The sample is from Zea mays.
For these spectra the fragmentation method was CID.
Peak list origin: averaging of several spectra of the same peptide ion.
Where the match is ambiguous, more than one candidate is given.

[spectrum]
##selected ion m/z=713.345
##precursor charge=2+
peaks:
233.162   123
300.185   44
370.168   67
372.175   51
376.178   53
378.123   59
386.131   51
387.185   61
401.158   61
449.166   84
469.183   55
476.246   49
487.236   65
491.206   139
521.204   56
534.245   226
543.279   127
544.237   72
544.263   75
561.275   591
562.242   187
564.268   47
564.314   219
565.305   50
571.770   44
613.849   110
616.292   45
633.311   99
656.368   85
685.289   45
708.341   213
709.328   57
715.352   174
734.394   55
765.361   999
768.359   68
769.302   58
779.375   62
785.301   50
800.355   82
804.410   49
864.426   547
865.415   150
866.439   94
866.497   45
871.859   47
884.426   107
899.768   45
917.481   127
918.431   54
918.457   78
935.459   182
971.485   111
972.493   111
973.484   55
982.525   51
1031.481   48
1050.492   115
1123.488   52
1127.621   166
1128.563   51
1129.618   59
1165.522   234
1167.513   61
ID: LFDDAVGFPMGTR (99%)
PTMs: none; Molecular formula: C64H96N16O19S; Calculated mass: 1424.6758 Da; Intensity explained: 53%; Bonds covered: 7 of 12; Stretches of unproven order: L1-F2, P9-R13
Assignments:
- 233.162: a2
- 376.178: b3
- 378.123: int(FDD)
- 401.158: int(DDAV)
- 449.166: int(FDDA)
- 491.206: b4
- 534.245: a5
- 544.237: b5-H2O
- 561.275: y5
- 562.242: b5
- 708.341: y6
- 765.361: y7
- 864.426: y8
- 918.431: y9-NH3
- 935.459: y9
- 1050.492: y10
- 1165.522: y11